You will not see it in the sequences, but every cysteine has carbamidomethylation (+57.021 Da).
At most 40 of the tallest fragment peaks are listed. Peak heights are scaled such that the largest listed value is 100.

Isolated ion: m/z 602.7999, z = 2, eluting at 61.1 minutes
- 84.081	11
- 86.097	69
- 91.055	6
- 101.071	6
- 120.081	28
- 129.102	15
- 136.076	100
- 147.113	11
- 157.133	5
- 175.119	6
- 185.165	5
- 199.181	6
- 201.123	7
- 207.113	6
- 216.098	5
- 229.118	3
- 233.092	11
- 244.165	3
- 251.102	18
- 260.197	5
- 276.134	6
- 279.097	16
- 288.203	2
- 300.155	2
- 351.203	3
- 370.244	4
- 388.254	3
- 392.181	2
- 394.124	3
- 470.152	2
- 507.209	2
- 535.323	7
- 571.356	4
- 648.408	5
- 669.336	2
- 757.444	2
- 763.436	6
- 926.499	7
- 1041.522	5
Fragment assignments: 136.076 imm. Y; 86.097 imm. L/I; 120.081 imm. F; 251.102 a2; 279.097 b2; 129.102 y1-H2O; 147.113 y1; 84.081 imm. K-NH3; 201.123 int. DI-CO; 926.499 y7; 535.323 y4; 276.134 int. FQ; 101.071 imm. Q; 763.436 y6; 648.408 y5; 260.197 y2; 1041.522 y8; 370.244 y3-H2O; 388.254 y3; 229.118 int. DI; 394.124 int. DYD; 392.181 int. YDI; 507.209 int. DYDI
Best hit: YDYDIFQLK
Estimated probability: 0.99
Cleavages seen: 8 of 8
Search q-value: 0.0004
Protein match: VWFC domain-containing protein (A0A8C2QTY3)
Location: 473-481
Order taken from the database: none

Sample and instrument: The sample comes from Capra hircus. The sample: material: rumen fluid. The digestion used trypsin. Mass spectrometer used: Q Exactive HF.